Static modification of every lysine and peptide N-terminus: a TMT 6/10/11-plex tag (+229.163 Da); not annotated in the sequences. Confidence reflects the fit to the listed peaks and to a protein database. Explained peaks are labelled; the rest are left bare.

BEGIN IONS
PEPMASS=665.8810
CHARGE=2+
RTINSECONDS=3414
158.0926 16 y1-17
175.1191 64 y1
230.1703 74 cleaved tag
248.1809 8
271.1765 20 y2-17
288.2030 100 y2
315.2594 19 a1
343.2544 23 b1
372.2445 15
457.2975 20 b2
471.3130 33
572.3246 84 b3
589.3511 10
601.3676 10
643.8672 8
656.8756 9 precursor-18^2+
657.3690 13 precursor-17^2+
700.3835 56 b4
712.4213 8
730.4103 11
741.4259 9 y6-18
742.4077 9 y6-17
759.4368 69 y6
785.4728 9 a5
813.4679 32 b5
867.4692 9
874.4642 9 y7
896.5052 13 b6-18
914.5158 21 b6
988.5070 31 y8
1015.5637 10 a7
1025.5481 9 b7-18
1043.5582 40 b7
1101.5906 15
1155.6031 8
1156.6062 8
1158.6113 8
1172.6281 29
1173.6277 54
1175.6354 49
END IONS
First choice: LNDQLTELR - 99%
Formula: C54[13C]4H100N15[15N]O19; Monoisotopic mass: 1329.7455 Da; Precursor mass error: +1.4 ppm; Backbone bonds with an ion: 8 of 8; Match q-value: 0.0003; Source protein: Dynactin subunit 1 (DCTN1-p150, P13496); Residues: 550-558; Taxon: Drosophila melanogaster; Precursor neutral mass: 1329.747 Da; Order taken from the database: none
Likely interfering peptide: AAVPSGASTGVHEALELR [z=3] - 372.2445 [b2], 471.3130 [b3], 601.3676 [y5], 712.4213 [b6], 730.4103 [y6], 867.4692 [y7]

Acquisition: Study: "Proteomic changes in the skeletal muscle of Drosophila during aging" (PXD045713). Source organism: Drosophila melanogaster. Sample details: run type: fraction series; strain: w1118; material: thorax (skeletal muscle), male; mixed conditions: age 1 week and 8 weeks; fraction: 13. The protein sample was treated with trypsin for digestion. The peptide ions were fragmented by HCD; the mass spectrometer was Orbitrap Fusion.